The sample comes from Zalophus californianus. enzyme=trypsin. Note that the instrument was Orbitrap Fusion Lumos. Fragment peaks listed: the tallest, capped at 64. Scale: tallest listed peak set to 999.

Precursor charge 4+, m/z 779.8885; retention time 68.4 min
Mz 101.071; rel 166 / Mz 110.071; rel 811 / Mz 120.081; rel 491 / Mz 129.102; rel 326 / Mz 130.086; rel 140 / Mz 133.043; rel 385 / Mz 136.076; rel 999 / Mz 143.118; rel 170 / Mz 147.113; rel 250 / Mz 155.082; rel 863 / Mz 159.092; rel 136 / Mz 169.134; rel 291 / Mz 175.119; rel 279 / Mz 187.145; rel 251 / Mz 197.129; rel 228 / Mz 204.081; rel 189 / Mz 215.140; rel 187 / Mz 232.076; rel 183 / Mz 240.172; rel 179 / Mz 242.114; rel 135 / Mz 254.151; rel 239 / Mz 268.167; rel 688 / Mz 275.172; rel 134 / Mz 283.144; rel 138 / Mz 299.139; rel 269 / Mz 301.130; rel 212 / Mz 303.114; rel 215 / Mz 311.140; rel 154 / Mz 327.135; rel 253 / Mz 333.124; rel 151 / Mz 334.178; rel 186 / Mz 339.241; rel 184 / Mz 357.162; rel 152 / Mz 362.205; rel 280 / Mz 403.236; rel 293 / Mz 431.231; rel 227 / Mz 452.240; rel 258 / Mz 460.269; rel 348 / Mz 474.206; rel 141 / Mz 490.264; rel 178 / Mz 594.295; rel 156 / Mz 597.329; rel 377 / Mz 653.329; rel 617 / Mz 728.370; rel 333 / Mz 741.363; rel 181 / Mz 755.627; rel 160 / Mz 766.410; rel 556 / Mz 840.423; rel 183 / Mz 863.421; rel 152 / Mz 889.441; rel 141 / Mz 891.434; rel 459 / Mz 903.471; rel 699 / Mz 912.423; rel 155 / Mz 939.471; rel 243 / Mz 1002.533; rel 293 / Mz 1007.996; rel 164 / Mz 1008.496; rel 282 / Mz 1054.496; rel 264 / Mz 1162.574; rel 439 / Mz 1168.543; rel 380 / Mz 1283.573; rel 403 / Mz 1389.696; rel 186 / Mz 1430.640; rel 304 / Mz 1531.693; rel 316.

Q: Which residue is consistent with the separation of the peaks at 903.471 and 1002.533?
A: The two peaks differ by 99.062; this matches valine (V), residue mass 99.068.

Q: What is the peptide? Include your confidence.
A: VPGLYYFVYHTSQTANLC[Carbamidomethyl]VHLYQSGAK (0.99)

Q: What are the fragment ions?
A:
ion	m/z
imm Q	101.071
imm H	110.071
imm F	120.081
y1-H2O	129.102
y1-NH3	130.086
imm C(cam)	133.043
imm Y	136.076
y1	147.113
internal-PG	155.082
a2	169.134
b2	197.129
b3	254.151
internal-PGL	268.167
y3	275.172
internal-YF-CO	283.144
internal-YY-CO	299.139
internal-YH	301.130
internal-YF	311.140
internal-YY	327.135
internal-GLY	334.178
y4	362.205
internal-PGLY	431.231
y8++	452.240
internal-YYF	474.206
y5	490.264
internal-PGLYY	594.295
y6	653.329
internal-PGLYYF	741.363
y7	766.410
b7	840.423
y8	903.471
y17++	939.471
y9	1002.533
y18++	1007.996
y18++ 13C	1008.496
y10	1162.574
y12	1389.696